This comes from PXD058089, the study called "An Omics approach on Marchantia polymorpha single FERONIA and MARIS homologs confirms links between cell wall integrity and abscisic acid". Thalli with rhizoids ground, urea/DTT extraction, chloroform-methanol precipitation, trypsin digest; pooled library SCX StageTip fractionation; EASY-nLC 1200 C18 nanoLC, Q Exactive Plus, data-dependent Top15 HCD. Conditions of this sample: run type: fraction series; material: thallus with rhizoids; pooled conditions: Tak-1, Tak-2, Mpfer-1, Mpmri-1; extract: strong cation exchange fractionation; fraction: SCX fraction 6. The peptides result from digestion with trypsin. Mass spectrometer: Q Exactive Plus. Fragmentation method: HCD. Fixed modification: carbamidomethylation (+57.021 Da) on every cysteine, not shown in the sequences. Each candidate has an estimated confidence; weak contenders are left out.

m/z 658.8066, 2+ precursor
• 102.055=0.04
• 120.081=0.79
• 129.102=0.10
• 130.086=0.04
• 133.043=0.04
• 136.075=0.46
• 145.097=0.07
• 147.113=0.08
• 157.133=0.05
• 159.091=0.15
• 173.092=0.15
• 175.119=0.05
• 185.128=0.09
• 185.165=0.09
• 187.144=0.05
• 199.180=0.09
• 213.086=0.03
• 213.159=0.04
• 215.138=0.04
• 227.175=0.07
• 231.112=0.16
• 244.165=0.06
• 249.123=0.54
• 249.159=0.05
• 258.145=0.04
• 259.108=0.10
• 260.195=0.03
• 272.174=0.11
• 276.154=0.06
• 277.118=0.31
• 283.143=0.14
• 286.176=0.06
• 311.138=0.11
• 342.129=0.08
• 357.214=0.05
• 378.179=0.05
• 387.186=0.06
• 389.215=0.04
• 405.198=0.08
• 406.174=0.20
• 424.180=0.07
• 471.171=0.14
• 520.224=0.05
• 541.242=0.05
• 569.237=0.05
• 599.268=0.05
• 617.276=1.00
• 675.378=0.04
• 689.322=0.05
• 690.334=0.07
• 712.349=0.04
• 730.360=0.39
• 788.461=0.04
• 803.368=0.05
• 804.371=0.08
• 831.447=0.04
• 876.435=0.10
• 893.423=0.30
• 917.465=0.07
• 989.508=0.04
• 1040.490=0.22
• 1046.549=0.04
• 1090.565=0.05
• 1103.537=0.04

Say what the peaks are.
[(617.28, "y5"), (120.08, "immonium F"), (249.12, "a2"), (136.08, "immonium Y"), (730.36, "y6"), (277.12, "b2"), (893.42, "y7"), (1040.49, "y8"), (406.17, "b3-H2O"), (283.14, "internal FY-CO"), (471.17, "internal PDEE"), (311.14, "internal FY"), (129.10, "y1-H2O"), (259.11, "b2-H2O"), (405.20, "y3"), (147.11, "y1"), (342.13, "internal PDE"), (276.15, "y2"), (387.19, "y3-H2O"), (520.22, "y4"), (599.27, "y5-H2O"), (569.24, "b4-H2O"), (258.15, "y2-H2O"), (102.06, "a1"), (712.35, "y6-H2O"), (130.09, "y1-NH3"), (213.09, "internal PD")]

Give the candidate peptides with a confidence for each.
EFFYLPDEEK (confident)

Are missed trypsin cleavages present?
No site was missed.